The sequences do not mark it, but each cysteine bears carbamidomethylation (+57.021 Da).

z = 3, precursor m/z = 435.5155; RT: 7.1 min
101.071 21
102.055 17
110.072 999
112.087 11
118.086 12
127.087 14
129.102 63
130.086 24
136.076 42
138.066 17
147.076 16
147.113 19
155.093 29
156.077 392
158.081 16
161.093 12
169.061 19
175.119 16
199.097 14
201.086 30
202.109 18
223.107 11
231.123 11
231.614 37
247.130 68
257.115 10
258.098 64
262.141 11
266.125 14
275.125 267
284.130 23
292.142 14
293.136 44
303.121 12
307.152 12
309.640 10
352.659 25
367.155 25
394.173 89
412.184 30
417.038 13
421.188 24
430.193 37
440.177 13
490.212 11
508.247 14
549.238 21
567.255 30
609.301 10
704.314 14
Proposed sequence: HQSHQDYM[Oxidation]DK
Confidence: very strong, 98%
Next best: none found
Cleavages seen: 6 of 9
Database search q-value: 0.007
Peaks accounted for:
147.113,y1 +K
262.141,y2 +D
266.125,b2 +HQ
490.212,b4 +SH
309.640,b5++ +Q
367.155,b6++ +D
129.102,y1-H2O
130.086,y1-NH3
440.177,b7-NH3++
101.071,Q immonium
110.072,H immonium
136.076,Y immonium

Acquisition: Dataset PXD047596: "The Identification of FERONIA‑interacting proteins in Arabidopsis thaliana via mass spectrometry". Source organism: Arabidopsis thaliana. The sample was digested using trypsin. Data were collected with HCD fragmentation on Q Exactive HF-X.